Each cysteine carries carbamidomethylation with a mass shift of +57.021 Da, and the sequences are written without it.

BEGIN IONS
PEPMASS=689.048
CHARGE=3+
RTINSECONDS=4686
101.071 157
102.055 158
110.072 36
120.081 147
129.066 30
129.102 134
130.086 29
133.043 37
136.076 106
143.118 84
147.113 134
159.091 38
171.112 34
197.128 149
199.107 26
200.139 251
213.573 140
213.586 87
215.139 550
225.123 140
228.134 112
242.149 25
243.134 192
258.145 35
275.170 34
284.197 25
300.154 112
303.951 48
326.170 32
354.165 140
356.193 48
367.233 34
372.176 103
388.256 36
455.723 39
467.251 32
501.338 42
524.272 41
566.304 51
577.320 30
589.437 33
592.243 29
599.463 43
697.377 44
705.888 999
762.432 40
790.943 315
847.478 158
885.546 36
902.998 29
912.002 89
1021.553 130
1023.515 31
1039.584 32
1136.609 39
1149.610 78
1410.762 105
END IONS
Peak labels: {"y1": 147.113, "y2": 275.170, "y3": 388.256, "y4": 501.338, "y7": 885.546, "y12": 1410.762, "y12++": 705.888, "y13++": 762.432, "y14++": 790.943, "y15++": 847.478, "y16++": 912.002, "b2": 243.134, "b3": 372.176, "y1-H2O": 129.102, "y1-NH3": 130.086, "y2-NH3": 258.145, "y12-NH3++": 697.377, "y16-H2O++": 902.998, "b2-H2O": 225.123, "b3-H2O": 354.165, "b4-H2O": 467.251, "b5-H2O": 524.272, "a1": 102.055, "a2": 215.139, "IG-CO internal": 143.118, "IG internal": 171.112, "LQ internal": 242.149, "IGI internal": 284.197, "EIG internal": 300.154, "Imm-Q": 101.071}
Rank 1: EIEIGIPNAQDRLDILQK (confidence 0.99)
PTMs: none
Theoretical neutral mass: 2064.1215 Da
Explained intensity: 69%
Organism: Mus musculus
Residues the ladder does not order: E1-I2, P7-D11, R12-D14

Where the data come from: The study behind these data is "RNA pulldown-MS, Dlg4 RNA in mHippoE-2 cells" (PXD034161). The sample was obtained from Mus musculus. The study seeks RNA-binding proteins that prefer m6A-modified RNA, using a biotinylated RNA bait from a known m6A site in the Dlg4 (PSD-95) mRNA 3'-UTR. Lysates of a mouse hippocampal cell line were pulled down with m6A-RNA, unmodified A-RNA or no RNA, and the eluates were compared by proteomics. Sample details: strain: mHippoE-2; material: hippocampal cell line lysate; extract: RNA pulldown, streptavidin-agarose, biotin elution. Digestion was done with trypsin. The experiment used Q Exactive HF as its mass spectrometer.